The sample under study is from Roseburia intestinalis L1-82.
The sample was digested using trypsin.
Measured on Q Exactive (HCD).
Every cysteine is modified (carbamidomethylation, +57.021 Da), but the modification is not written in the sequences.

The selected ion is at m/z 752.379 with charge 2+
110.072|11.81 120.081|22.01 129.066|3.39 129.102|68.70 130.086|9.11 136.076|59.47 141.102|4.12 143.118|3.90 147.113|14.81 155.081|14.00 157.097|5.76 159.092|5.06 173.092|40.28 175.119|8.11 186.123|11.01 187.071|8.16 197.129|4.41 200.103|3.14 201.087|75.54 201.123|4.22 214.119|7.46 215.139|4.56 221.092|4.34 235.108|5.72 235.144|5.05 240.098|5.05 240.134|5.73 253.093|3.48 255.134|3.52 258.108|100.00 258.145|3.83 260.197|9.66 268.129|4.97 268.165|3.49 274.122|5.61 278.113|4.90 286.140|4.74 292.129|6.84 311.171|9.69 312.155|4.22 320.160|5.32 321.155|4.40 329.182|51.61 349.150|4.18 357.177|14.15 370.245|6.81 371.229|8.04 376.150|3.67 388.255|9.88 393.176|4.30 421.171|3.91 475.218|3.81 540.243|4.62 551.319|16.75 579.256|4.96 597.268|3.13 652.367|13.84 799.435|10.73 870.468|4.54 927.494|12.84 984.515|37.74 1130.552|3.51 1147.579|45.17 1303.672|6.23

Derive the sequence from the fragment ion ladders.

With a charge of 2+, the precursor at m/z 752.379 amounts to 1502.743 Da as a neutral molecule.

The y ions, taken from the C-terminus, build up from water plus a proton (19.018):
y1 147.113: +128.095 = K
y2 260.197: +113.084 = L/I
y3 388.255: +128.058 = Q
y4 551.319: +163.064 = Y
y5 652.367: +101.048 = T
y6 799.435: +147.068 = F
y7 870.468: +71.033 = A
y8 927.494: +57.026 = G
y9 984.515: +57.021 = G
y10 1147.579: +163.064 = Y
y ion 1303.672: +156.093 = tentatively R, or G + V, order unknown
End of the y ladder to MH+: 200.08 = tentatively A + E, order unknown

We read the b series from the N-terminus, starting from a proton (1.007):
b2 201.087: +200.080 = tentatively A + E, order unknown
b3 258.108: +57.021 = G
b4 357.177: +99.069 = V

That gives <200.080>GVYGGAFTYQLK; these steps do not settle the rest. Each L may be isoleucine.

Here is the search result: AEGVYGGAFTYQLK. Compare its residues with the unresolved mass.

200.080 Da is AE, whose residues add up to 200.080.
The peptide's calculated mass is 1502.741 Da.

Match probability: 0.99
Fragment assignments:
imm(F): 120.08
int. GA: 129.07
y1-H2O: 129.10
y1-NH3: 130.09
imm(Y): 136.08
y1: 147.11
int. GV: 157.10
a2: 173.09
int. EG: 187.07
b2: 201.09
int. YG: 221.09
b3-H2O: 240.10
b3: 258.11
y2: 260.20
int. EGV-H2O: 268.13
int. YGG: 278.11
int. EGV: 286.14
int. YQ: 292.13
int. GVY: 320.16
a4: 329.18
int. YGGA: 349.15
b4: 357.18
y3-H2O: 370.25
y3-NH3: 371.23
y3: 388.26
int. TYQ: 393.18
int. FTYQ: 540.24
y4: 551.32
y5: 652.37
y6: 799.44
y7: 870.47
y8: 927.49
y9: 984.52
y10-NH3: 1130.55
y10: 1147.58
y12: 1303.67